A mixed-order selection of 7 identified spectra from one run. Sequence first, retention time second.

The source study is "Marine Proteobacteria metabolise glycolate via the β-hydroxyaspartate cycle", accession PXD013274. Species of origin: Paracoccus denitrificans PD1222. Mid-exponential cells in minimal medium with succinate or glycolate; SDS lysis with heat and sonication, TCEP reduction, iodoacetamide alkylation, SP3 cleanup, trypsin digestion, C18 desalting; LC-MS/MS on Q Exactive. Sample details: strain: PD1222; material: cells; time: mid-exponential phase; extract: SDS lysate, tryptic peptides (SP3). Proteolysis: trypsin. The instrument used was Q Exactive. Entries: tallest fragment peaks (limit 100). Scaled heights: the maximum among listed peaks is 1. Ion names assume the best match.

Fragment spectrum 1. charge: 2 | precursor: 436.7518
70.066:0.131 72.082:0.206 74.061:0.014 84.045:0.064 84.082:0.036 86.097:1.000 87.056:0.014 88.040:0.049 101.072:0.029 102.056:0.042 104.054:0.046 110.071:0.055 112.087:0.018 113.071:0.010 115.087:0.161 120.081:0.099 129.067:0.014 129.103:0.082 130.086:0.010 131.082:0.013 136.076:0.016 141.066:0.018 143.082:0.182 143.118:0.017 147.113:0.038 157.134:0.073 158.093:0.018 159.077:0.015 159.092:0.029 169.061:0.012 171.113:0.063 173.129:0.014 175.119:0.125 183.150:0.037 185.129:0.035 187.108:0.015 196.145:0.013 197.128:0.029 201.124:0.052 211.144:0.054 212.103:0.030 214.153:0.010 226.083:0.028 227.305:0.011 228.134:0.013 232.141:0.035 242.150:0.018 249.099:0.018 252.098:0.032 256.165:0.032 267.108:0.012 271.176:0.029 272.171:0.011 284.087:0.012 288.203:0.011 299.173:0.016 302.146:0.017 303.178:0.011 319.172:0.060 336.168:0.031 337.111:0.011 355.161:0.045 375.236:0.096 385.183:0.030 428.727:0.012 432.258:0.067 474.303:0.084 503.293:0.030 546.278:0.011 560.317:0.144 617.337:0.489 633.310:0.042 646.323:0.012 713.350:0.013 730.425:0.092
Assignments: 86.097 imm. L/I, 101.072 int GA-CO, 112.087 imm. R-NH3, 115.087 a2, 129.067 int GA, 143.082 b2, 143.118 int LG-CO, 157.134 int AL-CO, 158.093 y1-NH3, 171.113 int LG, 173.129 int LS-CO, 175.119 y1, 185.129 int AL, 201.124 int LS, 228.134 int LGG, 232.141 y2, 242.150 int ALG, 256.165 b3, 299.173 int ALGG, 302.146 y3-NH3, 319.172 y3, 432.258 y4, 503.293 y5, 560.317 y6, 617.337 y7, 730.425 y8
Peptide call: AALGGALSGR
Match confidence: 0.99
Recorded at 28.4 min

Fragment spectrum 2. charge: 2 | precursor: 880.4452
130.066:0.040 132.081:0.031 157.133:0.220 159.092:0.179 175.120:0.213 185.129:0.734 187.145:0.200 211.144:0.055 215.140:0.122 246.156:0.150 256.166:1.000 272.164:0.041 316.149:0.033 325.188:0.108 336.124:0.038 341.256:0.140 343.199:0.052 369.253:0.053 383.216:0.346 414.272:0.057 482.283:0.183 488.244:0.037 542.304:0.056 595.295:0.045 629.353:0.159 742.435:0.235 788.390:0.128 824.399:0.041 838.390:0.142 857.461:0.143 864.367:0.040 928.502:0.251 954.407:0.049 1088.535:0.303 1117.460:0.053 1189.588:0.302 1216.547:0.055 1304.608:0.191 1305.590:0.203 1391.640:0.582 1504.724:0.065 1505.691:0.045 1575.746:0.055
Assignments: 157.133 a2, 175.120 y1, 185.129 b2, 246.156 y2, 256.166 b3, 316.149 int LSD, 341.256 a4, 343.199 int AALS, 369.253 b4, 383.216 y3, 482.283 y4, 595.295 y10 2+, 629.353 y5, 742.435 y6, 788.390 y14 2+, 857.461 y7, 928.502 y8, 1088.535 y9, 1189.588 y10, 1304.608 y11, 1391.640 y12, 1504.724 y13, 1575.746 y14
Peptide call: IAALSDTC(+57.02)ADLFVHAR
Match confidence: 0.99
Recorded at 73.3 min

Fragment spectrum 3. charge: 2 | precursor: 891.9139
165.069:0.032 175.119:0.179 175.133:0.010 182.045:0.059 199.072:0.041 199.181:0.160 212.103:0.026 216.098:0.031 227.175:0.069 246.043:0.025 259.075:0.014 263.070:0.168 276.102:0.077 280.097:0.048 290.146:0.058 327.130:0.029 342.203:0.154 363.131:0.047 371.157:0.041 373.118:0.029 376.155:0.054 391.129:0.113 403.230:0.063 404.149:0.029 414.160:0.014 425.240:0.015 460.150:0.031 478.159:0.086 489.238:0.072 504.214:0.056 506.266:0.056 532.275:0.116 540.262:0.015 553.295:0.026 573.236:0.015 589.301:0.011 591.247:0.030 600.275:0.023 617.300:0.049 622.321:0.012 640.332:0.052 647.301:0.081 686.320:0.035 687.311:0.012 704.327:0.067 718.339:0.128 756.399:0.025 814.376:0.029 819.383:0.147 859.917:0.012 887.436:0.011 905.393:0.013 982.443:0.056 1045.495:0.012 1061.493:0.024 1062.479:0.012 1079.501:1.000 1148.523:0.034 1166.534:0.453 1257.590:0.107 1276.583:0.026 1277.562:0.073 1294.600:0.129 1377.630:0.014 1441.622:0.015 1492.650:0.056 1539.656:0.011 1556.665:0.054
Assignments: 175.119 y1, 199.181 a2, 216.098 int QS, 227.175 b2, 263.070 int DM(+15.99), 276.102 int M(+15.99)Q, 290.146 y2, 342.203 b3, 363.131 int M(+15.99)QS, 376.155 int LDM(+15.99), 391.129 int DM(+15.99)Q, 403.230 y3, 425.240 b4-CH4SO, 478.159 int DM(+15.99)QS, 489.238 b4, 504.214 int LDM(+15.99)Q, 532.275 y4, 540.262 y9 2+, 553.295 b5-CH4SO, 589.301 a5, 600.275 b5-NH3, 617.300 b5, 640.332 b6-CH4SO, 647.301 y5, 686.320 b6-H2O, 687.311 b6-NH3, 704.327 b6, 718.339 y6, 819.383 y7, 859.917 p-CH4SO 2+, 982.443 y8, 1061.493 y9-H2O, 1062.479 y9-NH3, 1079.501 y9, 1148.523 y10-H2O, 1166.534 y10, 1276.583 y11-H2O, 1277.562 y11-NH3, 1294.600 y11, 1377.630 y12-CH4SO, 1441.622 y12, 1492.650 y13-CH4SO, 1556.665 y13
Peptide call: LLDM(+15.99)QSPYTADEIDR
Match confidence: 0.99
Recorded at 52.9 min

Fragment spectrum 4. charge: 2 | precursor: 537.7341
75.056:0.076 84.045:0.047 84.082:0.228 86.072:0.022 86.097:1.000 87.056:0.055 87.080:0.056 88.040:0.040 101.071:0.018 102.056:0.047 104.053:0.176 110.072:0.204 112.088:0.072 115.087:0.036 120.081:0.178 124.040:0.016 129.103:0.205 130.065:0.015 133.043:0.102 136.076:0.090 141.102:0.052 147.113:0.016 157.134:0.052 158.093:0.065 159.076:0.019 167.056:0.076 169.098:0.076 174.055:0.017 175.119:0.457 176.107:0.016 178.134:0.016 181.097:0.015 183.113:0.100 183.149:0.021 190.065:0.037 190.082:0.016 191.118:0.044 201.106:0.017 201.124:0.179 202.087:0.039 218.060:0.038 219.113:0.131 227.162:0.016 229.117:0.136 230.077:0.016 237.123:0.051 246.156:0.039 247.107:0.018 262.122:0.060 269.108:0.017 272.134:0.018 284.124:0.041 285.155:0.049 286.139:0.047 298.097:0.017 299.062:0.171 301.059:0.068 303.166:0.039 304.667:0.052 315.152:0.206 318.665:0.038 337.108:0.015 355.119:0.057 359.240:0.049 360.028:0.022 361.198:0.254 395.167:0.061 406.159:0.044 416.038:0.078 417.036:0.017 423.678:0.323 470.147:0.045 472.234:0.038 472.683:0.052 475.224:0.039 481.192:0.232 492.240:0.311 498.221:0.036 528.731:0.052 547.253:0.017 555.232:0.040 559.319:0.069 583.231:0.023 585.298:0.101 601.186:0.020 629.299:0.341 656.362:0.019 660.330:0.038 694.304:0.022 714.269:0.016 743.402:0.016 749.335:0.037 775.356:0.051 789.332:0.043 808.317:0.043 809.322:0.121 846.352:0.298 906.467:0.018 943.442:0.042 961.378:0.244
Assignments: 86.097 imm. L/I, 88.040 imm. D, 104.053 imm. M, 110.072 imm. H, 112.088 imm. R-NH3, 133.043 imm. C(cam), 158.093 y1-NH3, 175.119 y1, 190.065 int GC(+57.02)-CO, 201.124 a2, 218.060 int GC(+57.02), 229.117 b2, 269.108 int HM, 286.139 b3, 298.097 int C(+57.02)H, 315.152 y4 2+, 355.119 int GC(+57.02)H, 361.198 y2, 395.167 y5 2+, 423.678 y6 2+, 470.147 int DGC(+57.02)H, 472.683 y7-NH3 2+, 481.192 y7 2+, 492.240 y3, 528.731 p-H2O 2+, 555.232 a5, 583.231 b5, 629.299 y4, 714.269 b6, 789.332 y5, 846.352 y6, 961.378 y7
Peptide call: LDGC(+57.02)HMWR
Match confidence: 0.99
Recorded at 28.3 min

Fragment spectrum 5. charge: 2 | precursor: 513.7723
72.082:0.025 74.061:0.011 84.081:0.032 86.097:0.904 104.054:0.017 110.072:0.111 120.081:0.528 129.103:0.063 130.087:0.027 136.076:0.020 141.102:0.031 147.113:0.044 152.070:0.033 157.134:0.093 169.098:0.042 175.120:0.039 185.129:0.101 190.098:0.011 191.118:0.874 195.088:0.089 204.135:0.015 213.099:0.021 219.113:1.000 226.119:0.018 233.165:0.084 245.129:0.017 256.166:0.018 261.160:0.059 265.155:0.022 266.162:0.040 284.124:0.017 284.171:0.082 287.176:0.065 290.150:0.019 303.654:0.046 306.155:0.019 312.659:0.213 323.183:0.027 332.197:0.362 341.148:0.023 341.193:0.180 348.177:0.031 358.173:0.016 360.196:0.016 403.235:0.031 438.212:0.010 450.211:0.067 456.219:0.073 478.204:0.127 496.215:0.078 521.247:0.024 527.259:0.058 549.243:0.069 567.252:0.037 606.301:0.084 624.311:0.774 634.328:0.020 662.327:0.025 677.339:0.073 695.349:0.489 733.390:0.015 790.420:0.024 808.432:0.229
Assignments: 84.081 imm. K-NH3, 86.097 imm. L/I, 110.072 imm. H, 120.081 imm. F, 129.103 y1-H2O, 130.087 y1-NH3, 141.102 int AP-CO, 147.113 y1, 157.134 int IA-CO, 169.098 int AP, 185.129 int IA, 191.118 a2, 195.088 int GH, 219.113 b2, 233.165 int FI-CO, 261.160 int FI, 266.162 y2-H2O, 284.124 int PAD, 284.171 y2, 303.654 y6-H2O 2+, 312.659 y6 2+, 323.183 y3-H2O, 332.197 b3, 341.148 int PADG, 341.193 y3, 348.177 y7 2+, 403.235 b4, 438.212 y4-H2O, 456.219 y4, 478.204 int PADGH, 527.259 y5, 606.301 y6-H2O, 624.311 y6, 677.339 y7-H2O, 695.349 y7, 790.420 y8-H2O, 808.432 y8
Peptide call: AFIAPADGHK
Match confidence: 0.99
Recorded at 20.3 min

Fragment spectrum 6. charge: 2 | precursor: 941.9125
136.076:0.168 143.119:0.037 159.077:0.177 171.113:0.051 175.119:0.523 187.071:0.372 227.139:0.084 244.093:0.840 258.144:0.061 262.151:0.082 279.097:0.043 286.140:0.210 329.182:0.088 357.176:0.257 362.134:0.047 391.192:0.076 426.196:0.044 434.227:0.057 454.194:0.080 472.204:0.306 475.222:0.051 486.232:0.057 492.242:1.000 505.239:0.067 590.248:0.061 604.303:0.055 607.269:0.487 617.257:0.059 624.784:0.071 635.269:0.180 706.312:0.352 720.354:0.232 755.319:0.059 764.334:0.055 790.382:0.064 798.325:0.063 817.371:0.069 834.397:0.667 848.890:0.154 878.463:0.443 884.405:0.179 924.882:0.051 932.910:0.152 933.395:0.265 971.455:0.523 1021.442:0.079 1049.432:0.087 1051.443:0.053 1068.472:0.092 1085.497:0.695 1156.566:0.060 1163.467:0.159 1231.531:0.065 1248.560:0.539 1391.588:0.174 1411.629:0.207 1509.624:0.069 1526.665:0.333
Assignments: 136.076 imm. Y, 143.119 int GL-CO, 159.077 a2, 171.113 int GL, 175.119 y1, 187.071 b2, 244.093 b3, 279.097 int DY, 286.140 int GLD, 329.182 a4, 357.176 b4, 391.192 y3, 454.194 b5-H2O, 472.204 b5, 486.232 y8 2+, 492.242 y4, 590.248 y5-NH3, 607.269 y5, 617.257 b6-H2O, 624.784 y10 2+, 635.269 b6, 706.312 y11 2+, 720.354 y6, 755.319 y12-NH3 2+, 798.325 b7, 817.371 y7-NH3, 834.397 y7, 848.890 y14 2+, 884.405 y15 2+, 932.910 p-H2O 2+, 933.395 p-NH3 2+, 971.455 y8, 1021.442 a9, 1049.432 b9, 1068.472 y9-NH3, 1085.497 y9, 1163.467 b10, 1231.531 y10-NH3, 1248.560 y10, 1391.588 b12, 1411.629 y11, 1509.624 y12-NH3, 1526.665 y12
Peptide call: DAGLDYYNHNIDTSER
Match confidence: 0.99
Recorded at 41.4 min

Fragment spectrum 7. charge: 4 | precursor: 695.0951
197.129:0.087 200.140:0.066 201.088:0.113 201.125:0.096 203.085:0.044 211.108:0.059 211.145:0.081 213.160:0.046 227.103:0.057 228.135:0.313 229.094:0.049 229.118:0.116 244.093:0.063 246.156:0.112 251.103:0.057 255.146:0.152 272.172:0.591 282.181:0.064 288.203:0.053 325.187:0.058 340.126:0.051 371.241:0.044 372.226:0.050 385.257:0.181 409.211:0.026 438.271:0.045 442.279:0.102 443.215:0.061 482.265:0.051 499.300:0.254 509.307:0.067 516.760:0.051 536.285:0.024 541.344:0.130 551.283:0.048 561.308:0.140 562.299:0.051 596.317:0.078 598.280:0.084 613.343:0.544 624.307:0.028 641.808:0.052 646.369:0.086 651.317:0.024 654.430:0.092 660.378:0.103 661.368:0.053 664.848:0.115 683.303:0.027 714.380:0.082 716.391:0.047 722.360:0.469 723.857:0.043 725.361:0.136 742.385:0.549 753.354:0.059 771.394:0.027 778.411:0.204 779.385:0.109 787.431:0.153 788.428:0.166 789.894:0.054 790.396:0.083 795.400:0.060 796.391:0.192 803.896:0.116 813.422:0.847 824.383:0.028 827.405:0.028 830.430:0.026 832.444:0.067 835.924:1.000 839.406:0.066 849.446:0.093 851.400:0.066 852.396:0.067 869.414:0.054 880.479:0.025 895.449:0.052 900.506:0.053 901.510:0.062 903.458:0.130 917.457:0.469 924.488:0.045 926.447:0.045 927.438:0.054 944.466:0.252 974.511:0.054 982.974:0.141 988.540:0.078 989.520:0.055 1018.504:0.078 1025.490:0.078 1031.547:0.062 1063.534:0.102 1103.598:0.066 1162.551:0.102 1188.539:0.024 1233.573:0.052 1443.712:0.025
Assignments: 200.140 a2, 201.088 int AE, 203.085 int MA, 211.108 b2-NH3, 211.145 int PL, 228.135 b2, 229.094 int NN, 244.093 int QD, 255.146 y2-NH3, 272.172 y2, 282.181 int PLA, 325.187 b3, 385.257 y3, 438.271 b4, 499.300 y4, 509.307 b5, 551.283 int AHWR, 596.317 y5-NH3, 613.343 y5, 646.369 b6, 664.848 b11 2+, 683.303 int PQDVQD, 714.380 b12 2+, 725.361 y6-NH3, 742.385 y6, 778.411 b13 2+, 796.391 y7-NH3, 813.422 y7, 827.405 b14-NH3 2+, 832.444 b7, 835.924 b14 2+, 917.457 b15 2+, 926.447 y8-H2O, 927.438 y8-NH3, 944.466 y8, 982.974 b16 2+, 988.540 b8, 1018.504 b17 2+, 1188.539 b20-NH3 2+
Peptide call: INPLAHWRPQDVQDYMAENNLPR
Match confidence: 0.99
Probable co-eluting peptide: DLVDVASAFTPQK (2+, m/z 695.86): 229.118 b2, 372.226 y3, 443.215 b4, 771.394 b8, 849.446 y8
Recorded at 86.8 min